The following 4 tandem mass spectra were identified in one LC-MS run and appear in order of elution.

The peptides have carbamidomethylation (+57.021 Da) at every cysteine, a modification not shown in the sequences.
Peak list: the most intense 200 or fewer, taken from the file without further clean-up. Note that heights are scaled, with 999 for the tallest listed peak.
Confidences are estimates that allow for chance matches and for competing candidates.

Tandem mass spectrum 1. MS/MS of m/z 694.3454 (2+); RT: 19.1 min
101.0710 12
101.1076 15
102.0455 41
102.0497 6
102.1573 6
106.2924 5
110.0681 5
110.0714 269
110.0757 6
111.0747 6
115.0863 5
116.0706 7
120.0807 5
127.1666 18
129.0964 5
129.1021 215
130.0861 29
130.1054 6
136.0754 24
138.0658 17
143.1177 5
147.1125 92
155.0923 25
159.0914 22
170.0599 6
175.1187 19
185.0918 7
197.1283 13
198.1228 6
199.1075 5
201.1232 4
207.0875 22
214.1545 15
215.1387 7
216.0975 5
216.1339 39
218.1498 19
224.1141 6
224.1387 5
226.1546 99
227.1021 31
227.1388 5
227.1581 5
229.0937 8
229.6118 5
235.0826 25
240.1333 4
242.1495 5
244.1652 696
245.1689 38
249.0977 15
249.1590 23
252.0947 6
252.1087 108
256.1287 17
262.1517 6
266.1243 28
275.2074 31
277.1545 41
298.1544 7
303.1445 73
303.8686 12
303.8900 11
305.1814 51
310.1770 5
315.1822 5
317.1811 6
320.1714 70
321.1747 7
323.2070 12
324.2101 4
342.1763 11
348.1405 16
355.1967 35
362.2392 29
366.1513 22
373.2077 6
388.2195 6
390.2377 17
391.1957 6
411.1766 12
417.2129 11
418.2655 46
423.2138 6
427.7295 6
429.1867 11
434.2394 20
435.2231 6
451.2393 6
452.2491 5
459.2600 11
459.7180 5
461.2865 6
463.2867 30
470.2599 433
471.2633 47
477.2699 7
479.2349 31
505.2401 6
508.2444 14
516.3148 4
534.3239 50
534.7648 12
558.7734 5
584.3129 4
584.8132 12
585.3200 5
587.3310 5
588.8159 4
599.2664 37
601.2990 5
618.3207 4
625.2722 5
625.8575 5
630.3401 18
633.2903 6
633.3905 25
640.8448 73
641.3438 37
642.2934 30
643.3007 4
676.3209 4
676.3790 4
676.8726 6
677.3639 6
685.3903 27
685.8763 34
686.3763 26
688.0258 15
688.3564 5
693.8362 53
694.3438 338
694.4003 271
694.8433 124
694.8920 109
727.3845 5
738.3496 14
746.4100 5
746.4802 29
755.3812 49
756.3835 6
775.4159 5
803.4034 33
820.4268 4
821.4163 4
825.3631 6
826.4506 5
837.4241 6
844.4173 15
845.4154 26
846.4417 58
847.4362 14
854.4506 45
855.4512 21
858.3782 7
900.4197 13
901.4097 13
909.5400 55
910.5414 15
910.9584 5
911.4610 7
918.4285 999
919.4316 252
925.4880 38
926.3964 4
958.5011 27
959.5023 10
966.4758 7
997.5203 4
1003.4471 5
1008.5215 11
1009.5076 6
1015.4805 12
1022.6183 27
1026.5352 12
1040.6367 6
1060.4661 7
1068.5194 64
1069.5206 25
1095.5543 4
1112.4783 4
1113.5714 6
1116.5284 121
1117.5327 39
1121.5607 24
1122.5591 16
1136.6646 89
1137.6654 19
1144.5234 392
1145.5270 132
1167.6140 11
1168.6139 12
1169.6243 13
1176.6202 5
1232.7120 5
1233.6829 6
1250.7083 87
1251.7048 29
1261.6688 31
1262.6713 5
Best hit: YRPLGSEDPEPK, 0.99
Organism: Homo sapiens | Neutral mass: 1386.676 Da
Marked peaks: 918.4285 (b8); 244.1652 (y2); 470.2599 (y4); 1144.5234 (b10); 694.3438 (precursor^2); 919.4316 (b8 13C); 129.1021 (y1-H2O); 1145.5270 (b10 13C); 694.8433 (precursor^2 13C); 1116.5284 (a10); 226.1546 (y2-H2O); 147.1125 (y1); 303.1445 (b2-NH3); 320.1714 (b2); 1068.5194 (y10); 471.2633 (y4 13C); 1117.5327 (a10 13C); 245.1689 (y2 13C); 599.2664 (PLGSED internal); 355.1967 (y3-H2O); 803.4034 (b7); 227.1021 (PE internal); 130.0861 (y1-NH3); 1069.5206 (y10 13C); 136.0754 (imm. Y); 101.1076 (imm. K); 508.2444 (b9^2); 901.4097 (b8-NH3); 900.4197 (b8-H2O); 534.7648 (y10^2); 1015.4805 (b9); 321.1747 (b2 13C); 858.3782 (y8); 373.2077 (y3); 130.1054 (y1-H2O 13C); 227.1388 (y2-NH3); 459.7180 (b8^2); 452.2491 (y4-H2O); 199.1075 (PE-CO internal); 587.3310 (b5); 227.1581 (y2-H2O 13C)

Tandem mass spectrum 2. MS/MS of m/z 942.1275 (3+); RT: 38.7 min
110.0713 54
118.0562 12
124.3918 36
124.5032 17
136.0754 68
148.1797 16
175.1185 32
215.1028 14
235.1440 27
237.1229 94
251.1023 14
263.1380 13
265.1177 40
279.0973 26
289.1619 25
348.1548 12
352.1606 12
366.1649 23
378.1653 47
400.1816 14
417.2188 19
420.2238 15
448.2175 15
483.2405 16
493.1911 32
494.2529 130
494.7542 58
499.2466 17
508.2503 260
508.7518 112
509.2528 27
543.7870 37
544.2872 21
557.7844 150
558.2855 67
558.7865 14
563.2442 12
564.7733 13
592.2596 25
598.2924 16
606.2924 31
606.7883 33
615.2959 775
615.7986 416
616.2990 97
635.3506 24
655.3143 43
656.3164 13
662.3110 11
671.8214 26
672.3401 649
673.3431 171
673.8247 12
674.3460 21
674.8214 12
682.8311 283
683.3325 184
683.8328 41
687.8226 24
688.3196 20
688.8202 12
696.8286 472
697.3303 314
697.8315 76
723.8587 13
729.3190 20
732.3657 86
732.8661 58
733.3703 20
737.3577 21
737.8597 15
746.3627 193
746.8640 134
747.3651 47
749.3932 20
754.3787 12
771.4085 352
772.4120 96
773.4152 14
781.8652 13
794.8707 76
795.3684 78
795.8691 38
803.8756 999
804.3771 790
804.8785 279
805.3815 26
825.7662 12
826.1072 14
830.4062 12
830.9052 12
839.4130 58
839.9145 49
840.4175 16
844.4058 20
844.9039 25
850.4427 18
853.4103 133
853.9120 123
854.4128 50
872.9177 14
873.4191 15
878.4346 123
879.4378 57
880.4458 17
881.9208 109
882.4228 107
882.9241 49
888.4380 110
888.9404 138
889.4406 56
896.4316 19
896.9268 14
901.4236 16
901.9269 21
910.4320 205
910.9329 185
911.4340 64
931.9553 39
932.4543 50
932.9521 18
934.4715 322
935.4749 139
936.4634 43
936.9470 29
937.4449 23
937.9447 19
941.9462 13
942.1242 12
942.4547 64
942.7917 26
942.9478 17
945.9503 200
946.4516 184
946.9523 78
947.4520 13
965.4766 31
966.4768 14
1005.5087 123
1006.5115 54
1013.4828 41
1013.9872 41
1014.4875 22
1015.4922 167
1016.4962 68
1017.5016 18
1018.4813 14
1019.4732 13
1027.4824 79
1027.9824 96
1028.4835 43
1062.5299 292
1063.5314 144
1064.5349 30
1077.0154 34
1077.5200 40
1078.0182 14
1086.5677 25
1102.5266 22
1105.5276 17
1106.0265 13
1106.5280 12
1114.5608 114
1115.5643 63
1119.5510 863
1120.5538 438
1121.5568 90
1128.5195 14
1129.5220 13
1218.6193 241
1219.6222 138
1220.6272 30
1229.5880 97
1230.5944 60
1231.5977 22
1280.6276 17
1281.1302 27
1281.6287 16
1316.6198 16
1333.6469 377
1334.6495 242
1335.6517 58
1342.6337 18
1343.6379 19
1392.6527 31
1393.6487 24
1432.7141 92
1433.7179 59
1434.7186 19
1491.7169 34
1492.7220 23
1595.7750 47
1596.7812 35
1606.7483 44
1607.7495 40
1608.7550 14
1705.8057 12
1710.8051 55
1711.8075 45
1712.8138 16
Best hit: TYTIRNEHVDYVDVGGAYVGPTQNR, 0.99
Organism: Homo sapiens | Neutral mass: 2823.361 Da
Marked peaks: 803.8756 (b13^2); 1119.5510 (y11); 804.3771 (b13^2 13C); 615.2959 (b10^2); 672.3401 (y6); 696.8286 (b11^2); 1120.5538 (y11 13C); 615.7986 (b10^2 13C); 1333.6469 (y13); 771.4085 (y7); 934.4715 (y8); 697.3303 (b11^2 13C); 1062.5299 (y10); 804.8785 (b13^2 13C2); 508.2503 (b8^2); 1334.6495 (y13 13C); 1218.6193 (y12); 910.4320 (b16^2); 945.9503 (b17^2); 746.3627 (b12^2); 910.9329 (b16^2 13C); 946.4516 (b17^2 13C); 673.3431 (y6 13C); 1015.4922 (b8); 557.7844 (b9^2); 1063.5314 (y10 13C); 935.4749 (y8 13C); 1219.6222 (y12 13C); 746.8640 (b12^2 13C); 853.4103 (b14^2); 494.2529 (y9-H2O^2); 1005.5087 (y9); 878.4346 (b7); 853.9120 (b14^2 13C); 1114.5608 (b9); 508.7518 (b8^2 13C); 881.9208 (b15^2); 882.4228 (b15^2 13C); 616.2990 (b10^2 13C2); 1229.5880 (b10); 772.4120 (y7 13C); 1027.9824 (b18^2 13C); 237.1229 (a2); 1432.7141 (y14); 1121.5568 (y11 13C2); 732.3657 (b6-NH3); 1027.4824 (b18^2); 946.9523 (b17^2 13C2); 795.3684 (b13-H2O^2 13C); 794.8707 (b13-H2O^2); 697.8315 (b11^2 13C2); 136.0754 (imm. Y); 1016.4962 (b8 13C); 558.2855 (b9^2 13C); 911.4340 (b16^2 13C2); 1115.5643 (b9 13C); 1230.5944 (b10 13C); 1433.7179 (y14 13C); 1335.6517 (y13 13C2); 494.7542 (y9-H2O^2 13C); 879.4378 (b7 13C); 1710.8051 (y16); 110.0713 (imm. H); 1006.5115 (y9 13C); 854.4128 (b14^2 13C2); 882.9241 (b15^2 13C2); 747.3651 (b12^2 13C2); 378.1653 (VDY internal); 1595.7750 (y15); 1711.8075 (y16 13C); 1606.7483 (b13); 1028.4835 (b18^2 13C2); 655.3143 (y6-NH3); 1077.5200 (b19^2 13C); 1607.7495 (b13 13C); 265.1177 (b2); 795.8691 (b13-H2O^2 13C2); 1596.7812 (y15 13C); 1491.7169 (b12); 1077.0154 (b19^2); 606.7883 (b10-NH3^2); 493.1911 (DYVD internal); 175.1185 (y1); 606.2924 (b10-H2O^2); 1392.6527 (b11); 1220.6272 (y12 13C2); 1064.5349 (y10 13C2); 936.9470 (b17-H2O^2); 235.1440 (YV-CO internal); 1281.1302 (y23^2 13C); 509.2528 (b8^2 13C2); 279.0973 (DY internal); 805.3815 (b13^2 13C3); 844.9039 (b14-NH3^2); 289.1619 (y2); 1086.5677 (a9); 635.3506 (b5); 687.8226 (b11-H2O^2); 1393.6487 (b11 13C); 1492.7220 (b12 13C); 937.4449 (b17-H2O^2 13C); 366.1649 (b3); 1102.5266 (y11-NH3); 1231.5977 (b10 13C2); 737.3577 (b12-H2O^2); 674.3460 (y6 13C2); 901.9269 (b16-NH3^2); 688.3196 (b11-H2O^2 13C); 844.4058 (b14-H2O^2); 733.3703 (b6-NH3 13C); 749.3932 (b6); 1434.7186 (y14 13C2); 896.4316 (y17-H2O^2); 937.9447 (b17-H2O^2 13C2); 417.2188 (y3); 1017.5016 (b8 13C2); 850.4427 (a7); 499.2466 (b8-H2O^2); 1280.6276 (y23^2); 880.4458 (b7 13C2); 1105.5276 (b20^2); 1316.6198 (y13-NH3); 1712.8138 (y16 13C2); 901.4236 (b16-H2O^2); 598.2924 (y5-NH3); 1281.6287 (y23^2 13C2); 873.4191 (b15-H2O^2 13C); 737.8597 (b12-H2O^2 13C); 1078.0182 (b19^2 13C2); 215.1028 (VD internal); 872.9177 (b15-H2O^2); 251.1023 (DY-CO internal); 896.9268 (y17-H2O^2 13C); 773.4152 (y7 13C2); 1018.4813 (b18-H2O^2); 1608.7550 (b13 13C2); 558.7865 (b9^2 13C2); 1106.0265 (b20^2 13C); 656.3164 (y6-NH3 13C); 263.1380 (YV internal); 947.4520 (b17^2 13C3); 348.1548 (b3-H2O); 352.1606 (HVD internal); 942.1242 (precursor^3); 1705.8057 (b14); 1106.5280 (b20^2 13C2); 688.8202 (b11-H2O^2 13C2); 754.3787 (y7-NH3)

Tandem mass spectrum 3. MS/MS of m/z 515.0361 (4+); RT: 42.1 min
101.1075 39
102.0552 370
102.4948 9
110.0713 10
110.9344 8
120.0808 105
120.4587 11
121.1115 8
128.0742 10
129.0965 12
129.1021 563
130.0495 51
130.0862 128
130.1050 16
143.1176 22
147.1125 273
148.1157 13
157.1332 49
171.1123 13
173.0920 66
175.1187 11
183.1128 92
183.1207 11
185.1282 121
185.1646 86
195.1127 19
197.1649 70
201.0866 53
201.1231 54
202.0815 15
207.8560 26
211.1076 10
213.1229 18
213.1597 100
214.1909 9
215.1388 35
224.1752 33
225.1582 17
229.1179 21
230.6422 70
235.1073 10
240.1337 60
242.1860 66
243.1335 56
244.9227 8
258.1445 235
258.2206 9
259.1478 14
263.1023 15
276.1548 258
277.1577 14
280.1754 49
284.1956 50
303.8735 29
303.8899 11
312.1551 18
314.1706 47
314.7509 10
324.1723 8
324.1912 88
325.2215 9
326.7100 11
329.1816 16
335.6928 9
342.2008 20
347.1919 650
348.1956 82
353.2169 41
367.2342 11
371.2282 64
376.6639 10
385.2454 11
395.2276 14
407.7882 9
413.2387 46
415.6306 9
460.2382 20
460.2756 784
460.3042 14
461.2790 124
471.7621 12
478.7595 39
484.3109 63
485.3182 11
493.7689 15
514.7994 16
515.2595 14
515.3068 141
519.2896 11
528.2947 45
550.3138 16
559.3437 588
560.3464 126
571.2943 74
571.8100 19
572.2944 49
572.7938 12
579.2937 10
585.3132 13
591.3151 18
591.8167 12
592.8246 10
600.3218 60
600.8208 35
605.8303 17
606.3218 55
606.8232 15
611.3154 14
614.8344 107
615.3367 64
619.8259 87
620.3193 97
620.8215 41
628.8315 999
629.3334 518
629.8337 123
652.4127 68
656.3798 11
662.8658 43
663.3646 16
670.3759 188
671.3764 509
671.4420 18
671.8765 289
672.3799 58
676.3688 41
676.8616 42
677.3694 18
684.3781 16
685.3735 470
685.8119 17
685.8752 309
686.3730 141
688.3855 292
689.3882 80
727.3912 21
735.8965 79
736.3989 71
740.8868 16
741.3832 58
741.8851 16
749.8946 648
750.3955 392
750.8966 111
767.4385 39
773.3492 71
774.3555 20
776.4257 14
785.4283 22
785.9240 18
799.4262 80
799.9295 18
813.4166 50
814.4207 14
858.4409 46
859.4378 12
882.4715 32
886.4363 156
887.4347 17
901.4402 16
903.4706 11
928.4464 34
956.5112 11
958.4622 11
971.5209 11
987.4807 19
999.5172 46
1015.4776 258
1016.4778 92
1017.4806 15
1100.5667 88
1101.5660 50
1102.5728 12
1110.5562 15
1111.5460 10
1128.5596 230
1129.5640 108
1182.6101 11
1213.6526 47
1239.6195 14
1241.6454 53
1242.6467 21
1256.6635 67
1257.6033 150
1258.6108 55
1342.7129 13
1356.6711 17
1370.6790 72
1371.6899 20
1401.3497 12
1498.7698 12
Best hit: KLELSDNRVSGGLEVLAEK, 0.99
Organism: Homo sapiens | Neutral mass: 2056.115 Da
Marked peaks: 628.8315 (b12^2); 460.2756 (y4); 347.1919 (y3); 749.8946 (b14^2); 559.3437 (y5); 129.1021 (y1-H2O); 629.3334 (b12^2 13C); 685.3735 (b13^2); 750.3955 (b14^2 13C); 102.0552 (imm. E); 685.8752 (b13^2 13C); 688.3855 (y6); 147.1125 (y1); 276.1548 (y2); 258.1445 (y2-H2O); 670.3759 (y6-H2O); 686.3730 (precursor^3); 130.0862 (y1-NH3); 560.3464 (y5 13C); 461.2790 (y4 13C); 629.8337 (b12^2 13C2); 185.1282 (LA internal); 750.8966 (b14^2 13C2); 213.1597 (VL internal); 620.3193 (b12-NH3^2); 183.1128 (LS-H2O internal); 324.1912 (LEV-H2O internal); 619.8259 (b12-H2O^2); 185.1646 (VL-CO internal); 348.1956 (y3 13C); 799.4262 (b15^2); 689.3882 (y6 13C); 230.6422 (y4^2); 1256.6635 (b12); 173.0920 (AE-CO internal); 242.1860 (b2); 371.2282 (b3); 484.3109 (b4); 600.3218 (b11^2); 741.3832 (b14-NH3^2); 243.1335 (LE internal); 201.1231 (LS internal); 201.0866 (AE internal); 284.1956 (VLA internal); 280.1754 (y5^2); 157.1332 (LA-CO internal); 314.1706 (LAE internal); 413.2387 (EVLA internal); 528.2947 (b9^2); 676.8616 (b13-NH3^2); 353.2169 (b3-H2O); 620.8215 (b12-NH3^2 13C); 676.3688 (b13-H2O^2); 101.1075 (a1); 478.7595 (b8^2); 600.8208 (b11^2 13C); 215.1388 (LE-CO internal); 224.1752 (b2-H2O); 143.1176 (GL-CO internal); 229.1179 (EV internal); 342.2008 (LEV internal); 571.8100 (b10^2); 677.3694 (b13-NH3^2 13C); 591.3151 (b11-H2O^2); 799.9295 (b15^2 13C); 225.1582 (b2-NH3); 329.1816 (y3-H2O); 740.8868 (b14-H2O^2); 130.1050 (y1-H2O 13C); 741.8851 (b14-NH3^2 13C); 202.0815 (SGG internal); 1239.6195 (b12-NH3); 277.1577 (y2 13C); 259.1478 (y2-H2O 13C); 171.1123 (GL internal); 148.1157 (y1 13C); 1498.7698 (b14); 591.8167 (b11-H2O^2 13C); 1182.6101 (b11-NH3); 956.5112 (b8); 485.3182 (b4 13C); 519.2896 (b9-H2O^2); 211.1076 (EV-H2O internal); 335.6928 (y6-H2O^2); 214.1909 (a2)

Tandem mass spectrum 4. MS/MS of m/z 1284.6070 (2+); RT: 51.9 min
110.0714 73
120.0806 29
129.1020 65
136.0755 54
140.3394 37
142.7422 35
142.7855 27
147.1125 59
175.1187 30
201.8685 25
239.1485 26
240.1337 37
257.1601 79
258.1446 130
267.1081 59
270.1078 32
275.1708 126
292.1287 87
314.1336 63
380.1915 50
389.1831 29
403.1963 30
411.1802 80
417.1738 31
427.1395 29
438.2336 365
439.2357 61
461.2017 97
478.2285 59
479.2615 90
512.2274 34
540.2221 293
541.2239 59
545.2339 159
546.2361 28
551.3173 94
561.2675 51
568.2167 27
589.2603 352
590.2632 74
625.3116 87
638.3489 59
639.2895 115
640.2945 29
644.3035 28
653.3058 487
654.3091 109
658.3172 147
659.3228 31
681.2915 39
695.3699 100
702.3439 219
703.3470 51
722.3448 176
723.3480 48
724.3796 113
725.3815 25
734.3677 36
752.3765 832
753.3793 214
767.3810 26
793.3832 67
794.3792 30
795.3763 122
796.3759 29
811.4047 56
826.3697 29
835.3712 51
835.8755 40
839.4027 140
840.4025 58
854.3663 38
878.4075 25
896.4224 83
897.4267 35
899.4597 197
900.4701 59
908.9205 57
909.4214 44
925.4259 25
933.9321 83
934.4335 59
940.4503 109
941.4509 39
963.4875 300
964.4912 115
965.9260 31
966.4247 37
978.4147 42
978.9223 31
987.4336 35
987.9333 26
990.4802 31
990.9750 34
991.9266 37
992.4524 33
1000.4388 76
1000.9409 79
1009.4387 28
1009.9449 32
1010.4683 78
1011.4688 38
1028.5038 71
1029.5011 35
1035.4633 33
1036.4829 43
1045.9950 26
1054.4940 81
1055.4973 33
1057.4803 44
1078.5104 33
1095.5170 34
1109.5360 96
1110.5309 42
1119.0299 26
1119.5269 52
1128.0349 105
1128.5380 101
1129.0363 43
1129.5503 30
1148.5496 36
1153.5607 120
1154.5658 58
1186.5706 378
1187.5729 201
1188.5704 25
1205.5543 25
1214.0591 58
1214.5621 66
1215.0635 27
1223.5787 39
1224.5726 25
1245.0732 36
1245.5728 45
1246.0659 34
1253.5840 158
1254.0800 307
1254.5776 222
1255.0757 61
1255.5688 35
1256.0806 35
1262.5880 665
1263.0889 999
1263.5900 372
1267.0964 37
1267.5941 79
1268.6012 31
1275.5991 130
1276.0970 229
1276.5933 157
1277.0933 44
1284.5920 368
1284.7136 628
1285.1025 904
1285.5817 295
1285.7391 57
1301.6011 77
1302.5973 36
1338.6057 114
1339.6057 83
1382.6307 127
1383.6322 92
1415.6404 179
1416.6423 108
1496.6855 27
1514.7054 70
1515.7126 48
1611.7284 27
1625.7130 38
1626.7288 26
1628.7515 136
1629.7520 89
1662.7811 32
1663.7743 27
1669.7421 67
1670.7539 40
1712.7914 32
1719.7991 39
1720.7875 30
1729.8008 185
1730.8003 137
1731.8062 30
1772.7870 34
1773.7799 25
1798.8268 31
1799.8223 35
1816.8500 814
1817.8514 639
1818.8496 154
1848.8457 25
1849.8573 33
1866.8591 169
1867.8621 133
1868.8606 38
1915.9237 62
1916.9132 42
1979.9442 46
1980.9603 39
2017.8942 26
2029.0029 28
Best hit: LCHELVPGPECVVDGLAPGETYR, 0.90
Organism: Homo sapiens | Neutral mass: 2567.199 Da
Marked peaks: 752.3765 (b6); 1816.8500 (y17); 1817.8514 (y17 13C); 653.3058 (b5); 963.4875 (y9); 540.2221 (b4); 1276.0970 (precursor-NH3^2); 753.3793 (b6 13C); 722.3448 (y6); 1276.5933 (precursor-NH3^2 13C); 1818.8496 (y17 13C2); 1275.5991 (precursor-H2O^2); 964.4912 (y9 13C); 724.3796 (a6); 654.3091 (b5 13C); 479.2615 (HELV internal); 625.3116 (a5); 411.1802 (b3); 110.0714 (imm. H); 793.3832 (y7); 1915.9237 (y18); 541.2239 (b4 13C); 908.9205 (y17^2); 136.0755 (imm. Y); 380.1915 (HEL internal); 723.3480 (y6 13C); 909.4214 (y17^2 13C); 1277.0933 (precursor-NH3^2 13C2); 1916.9132 (y18 13C); 1719.7991 (y16); 734.3677 (b6-H2O); 1799.8223 (y17-H2O 13C); 512.2274 (a4); 1078.5104 (y10); 1798.8268 (y17-H2O); 794.3792 (y7 13C); 175.1187 (y1); 427.1395 (CHE internal); 2029.0029 (y19); 725.3815 (a6 13C)

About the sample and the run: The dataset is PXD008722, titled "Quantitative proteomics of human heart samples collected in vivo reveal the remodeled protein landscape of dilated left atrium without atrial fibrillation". Source species: Homo sapiens. Recorded for this sample: material: right atrium biopsy; clinical group: mitral valve regurgitation; fraction: 2. Digestion: trypsin. Fragmentation was carried out by HCD, with Q Exactive as the instrument.